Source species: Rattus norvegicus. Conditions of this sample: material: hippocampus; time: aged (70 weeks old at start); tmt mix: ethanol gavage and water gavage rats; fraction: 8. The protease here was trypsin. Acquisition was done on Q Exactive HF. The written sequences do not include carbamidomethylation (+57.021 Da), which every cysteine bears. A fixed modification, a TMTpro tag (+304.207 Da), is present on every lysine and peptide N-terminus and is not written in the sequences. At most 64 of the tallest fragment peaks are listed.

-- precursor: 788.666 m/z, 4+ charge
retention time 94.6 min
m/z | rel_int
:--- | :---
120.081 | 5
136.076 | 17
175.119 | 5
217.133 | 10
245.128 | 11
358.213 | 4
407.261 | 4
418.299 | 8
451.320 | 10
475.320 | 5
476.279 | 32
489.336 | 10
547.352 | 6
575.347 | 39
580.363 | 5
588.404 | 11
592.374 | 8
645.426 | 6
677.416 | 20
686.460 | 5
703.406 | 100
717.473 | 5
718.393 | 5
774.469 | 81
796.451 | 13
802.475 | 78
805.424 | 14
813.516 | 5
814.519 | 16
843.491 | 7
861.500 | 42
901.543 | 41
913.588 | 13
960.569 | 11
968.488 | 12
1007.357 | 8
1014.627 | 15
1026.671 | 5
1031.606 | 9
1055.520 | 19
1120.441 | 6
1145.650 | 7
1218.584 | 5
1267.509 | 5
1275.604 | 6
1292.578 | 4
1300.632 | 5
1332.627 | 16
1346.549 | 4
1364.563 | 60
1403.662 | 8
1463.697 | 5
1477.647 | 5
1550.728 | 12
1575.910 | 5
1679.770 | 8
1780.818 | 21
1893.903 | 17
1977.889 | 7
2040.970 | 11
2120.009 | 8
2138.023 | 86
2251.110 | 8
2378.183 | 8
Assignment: GNVQVVIPFLTESYSSSQDPPEK, carrying a sodium ion in place of a proton (+21.982 Da) at an undetermined site
Posterior probability: 90%
Other possibilities: n/a
From protein: Ubiquitin-like modifier-activating enzyme 1 (Uba1, Q5U300)
Protein positions: 605-627
Organism: Rattus norvegicus
Assigned peaks: 451.320 -> y1, 580.363 -> y2, 677.416 -> y3, 774.469 -> y4, 1300.632 -> y9, 1463.697 -> y10, 1550.728 -> y11, 1679.770 -> y12, 1780.818 -> y13, 1893.903 -> y14, 2040.970 -> y15, 2138.023 -> y16, 2251.110 -> y17, 476.279 -> b2, 575.347 -> b3, 703.406 -> b4, 802.475 -> b5, 901.543 -> b6, 1014.627 -> b7, 2378.183 -> b19, 2120.009 -> y16-H2O, 547.352 -> a3, 217.133 -> internal PF-CO, 245.128 -> internal PF, 358.213 -> internal IPF, 120.081 -> immonium F, 136.076 -> immonium Y